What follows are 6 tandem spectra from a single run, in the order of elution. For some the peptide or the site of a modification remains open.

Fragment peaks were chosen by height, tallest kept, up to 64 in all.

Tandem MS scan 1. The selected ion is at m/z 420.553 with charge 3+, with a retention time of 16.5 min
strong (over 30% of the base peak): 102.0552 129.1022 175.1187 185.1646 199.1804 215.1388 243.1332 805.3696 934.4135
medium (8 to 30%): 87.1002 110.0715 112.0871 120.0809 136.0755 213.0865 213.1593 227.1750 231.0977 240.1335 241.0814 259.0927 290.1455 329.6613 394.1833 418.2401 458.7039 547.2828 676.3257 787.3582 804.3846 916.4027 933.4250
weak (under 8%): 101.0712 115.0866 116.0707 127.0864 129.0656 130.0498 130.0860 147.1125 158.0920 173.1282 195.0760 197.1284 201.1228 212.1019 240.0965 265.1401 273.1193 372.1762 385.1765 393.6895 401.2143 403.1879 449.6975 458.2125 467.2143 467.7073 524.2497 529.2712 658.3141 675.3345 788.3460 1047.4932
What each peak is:
ion	m/z
y1	175.1187
y2	290.1455
y3	418.2401
y4	547.2828
y5	676.3257
y6	805.3696
y6++	403.1879
y7	934.4135
y7++	467.7073
y8	1047.4932
y8++	524.2497
b2	213.1593
y1-NH3	158.0920
y2-NH3	273.1193
y3-NH3	401.2143
y4-H2O	529.2712
y4-H2O++	265.1401
y5-H2O	658.3141
y5-H2O++	329.6613
y6-H2O	787.3582
y6-NH3	788.3460
y6-H2O++	394.1833
y7-H2O	916.4027
y7-H2O++	458.7039
a2	185.1646
int. LL-CO	199.1804
int. LE-CO	215.1388
int. LL	227.1750
int. EE-CO	231.0977
int. EE-H2O	241.0814
int. LE	243.1332
int. EE	259.0927
int. LEE	372.1762
E immonium	102.0552
R-NH3 immonium	112.0871
Ranked matches:
* VLLEEQ(deam)EKDR [secure, 99%]
Mods: deamidation on Q6
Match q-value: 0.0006
Residues the ladder does not order: V1-L2

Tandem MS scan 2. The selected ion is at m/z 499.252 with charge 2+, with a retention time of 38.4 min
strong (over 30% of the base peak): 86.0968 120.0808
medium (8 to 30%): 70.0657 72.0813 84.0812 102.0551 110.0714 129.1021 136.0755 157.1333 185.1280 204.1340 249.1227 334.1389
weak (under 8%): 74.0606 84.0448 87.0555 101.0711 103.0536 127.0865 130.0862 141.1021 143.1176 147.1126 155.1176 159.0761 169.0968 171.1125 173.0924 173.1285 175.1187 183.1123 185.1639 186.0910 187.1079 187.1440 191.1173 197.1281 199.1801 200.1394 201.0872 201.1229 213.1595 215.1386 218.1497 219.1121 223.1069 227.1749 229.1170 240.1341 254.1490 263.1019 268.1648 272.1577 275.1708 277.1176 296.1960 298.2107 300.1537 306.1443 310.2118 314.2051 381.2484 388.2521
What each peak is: none made
Ranked matches: no confident match

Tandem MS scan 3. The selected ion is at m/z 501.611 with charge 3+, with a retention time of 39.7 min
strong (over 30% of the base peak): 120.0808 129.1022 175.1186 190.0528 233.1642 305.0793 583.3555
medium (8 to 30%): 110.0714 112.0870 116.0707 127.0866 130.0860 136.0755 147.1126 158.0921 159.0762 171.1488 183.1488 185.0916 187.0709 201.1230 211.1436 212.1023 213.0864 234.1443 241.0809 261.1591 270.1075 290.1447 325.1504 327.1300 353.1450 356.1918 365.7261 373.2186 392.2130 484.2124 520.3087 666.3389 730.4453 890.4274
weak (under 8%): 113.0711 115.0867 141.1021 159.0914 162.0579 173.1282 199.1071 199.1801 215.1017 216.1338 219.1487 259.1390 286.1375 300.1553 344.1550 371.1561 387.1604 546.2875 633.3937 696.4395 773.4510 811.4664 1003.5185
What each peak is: none made
Ranked matches: no confident match

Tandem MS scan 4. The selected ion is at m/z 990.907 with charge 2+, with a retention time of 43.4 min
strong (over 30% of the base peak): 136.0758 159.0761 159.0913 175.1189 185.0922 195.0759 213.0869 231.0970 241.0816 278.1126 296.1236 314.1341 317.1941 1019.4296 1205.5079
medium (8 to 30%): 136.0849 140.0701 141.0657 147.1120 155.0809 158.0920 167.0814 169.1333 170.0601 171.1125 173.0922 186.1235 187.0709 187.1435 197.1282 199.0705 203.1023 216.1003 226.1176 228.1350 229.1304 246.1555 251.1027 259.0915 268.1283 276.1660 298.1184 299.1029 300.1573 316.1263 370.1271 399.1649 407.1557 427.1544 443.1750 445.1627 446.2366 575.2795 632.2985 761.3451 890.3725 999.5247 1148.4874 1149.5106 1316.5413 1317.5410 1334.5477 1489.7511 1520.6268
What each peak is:
ion	m/z
y1	175.1189
y2	246.1555
y3	317.1941
y4	446.2366
y5	575.2795
y6	761.3451
y8	1019.4296
y9	1205.5079
y10	1334.5477
y11	1520.6268
b2	231.0970
y1-NH3	158.0920
y2-NH3	229.1304
y10-H2O	1316.5413
b2-H2O	213.0869
b3-H2O	314.1341
b4-H2O	443.1750
a2	203.1023
int. EE-H2O	241.0816
int. EE	259.0915
W immonium	159.0913
y10-H2O M+1	1317.5410
Ranked matches:
* ETTEWEWEEE(cam)EEAAR [outside chance, 35%]
* ETTEWEWEEEE(cam)EAAR [outside chance, 35%]
The site of the modification is ambiguous.

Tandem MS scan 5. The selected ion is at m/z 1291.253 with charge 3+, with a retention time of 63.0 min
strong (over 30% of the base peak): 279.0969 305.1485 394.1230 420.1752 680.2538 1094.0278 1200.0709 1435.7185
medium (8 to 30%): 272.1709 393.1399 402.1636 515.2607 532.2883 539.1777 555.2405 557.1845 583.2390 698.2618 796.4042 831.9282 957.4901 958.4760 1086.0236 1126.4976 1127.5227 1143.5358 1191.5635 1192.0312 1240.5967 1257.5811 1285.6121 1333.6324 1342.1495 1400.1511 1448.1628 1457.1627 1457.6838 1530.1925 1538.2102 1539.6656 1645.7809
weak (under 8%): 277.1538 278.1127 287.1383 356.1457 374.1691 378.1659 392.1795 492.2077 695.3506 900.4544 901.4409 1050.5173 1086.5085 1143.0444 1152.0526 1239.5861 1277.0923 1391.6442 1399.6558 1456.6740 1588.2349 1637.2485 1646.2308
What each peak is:
ion	m/z
y2	272.1709
y4	532.2883
y5	695.3506
y6	796.4042
y10	1126.4976
y11	1239.5861
y13	1435.7185
y15++	831.9282
y16++	900.4544
y17++	957.4901
y19++	1050.5173
y20++	1094.0278
y22++	1200.0709
y24++	1285.6121
y25++	1342.1495
y26++	1399.6558
y27++	1456.6740
y28++	1538.2102
b2	305.1485
b3	420.1752
b4	583.2390
b5	698.2618
y4-NH3	515.2607
y10-NH3++	555.2405
y21-NH3++	1143.0444
y22-NH3++	1191.5635
y24-NH3++	1277.0923
y25-NH3++	1333.6324
y27-NH3++	1448.1628
b2-H2O	287.1383
b3-H2O	402.1636
b5-H2O	680.2538
b28-NH3++	1530.1925
a2	277.1538
a3	392.1795
int. YN	278.1127
int. YD	279.0969
int. YDV	378.1659
int. YND	393.1399
int. DYD	394.1230
int. DVYN	492.2077
int. YDYD	557.1845
y11 M+1	1240.5967
y26++ M+1	1400.1511
Ranked matches:
* (fo)-IYDYDVYNDLGNPDSGENHARPVLGGSETYPYPR [probable, 85%]
Mods: formylation on the N-terminus
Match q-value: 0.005
Residues the ladder does not order: I1-Y2, G11-N12, P13-D14, G16-E17, A20-R21, P22-V23, G25-E28, P31-Y32, P33-R34

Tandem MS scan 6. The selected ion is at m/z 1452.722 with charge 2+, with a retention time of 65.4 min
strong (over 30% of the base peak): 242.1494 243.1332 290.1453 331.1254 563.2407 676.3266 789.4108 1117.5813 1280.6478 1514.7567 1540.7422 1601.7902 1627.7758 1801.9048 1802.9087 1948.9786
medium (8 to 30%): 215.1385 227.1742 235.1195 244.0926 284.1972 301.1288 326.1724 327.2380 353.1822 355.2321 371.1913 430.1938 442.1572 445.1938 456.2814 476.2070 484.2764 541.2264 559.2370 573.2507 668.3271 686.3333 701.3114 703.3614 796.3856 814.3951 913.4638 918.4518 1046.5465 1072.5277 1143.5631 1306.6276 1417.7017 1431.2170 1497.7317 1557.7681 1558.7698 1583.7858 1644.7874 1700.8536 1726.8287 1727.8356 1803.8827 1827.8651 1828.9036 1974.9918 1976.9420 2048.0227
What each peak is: none made
Ranked matches: no confident match

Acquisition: For digestion, trypsin was used. Peptide fragmentation: HCD.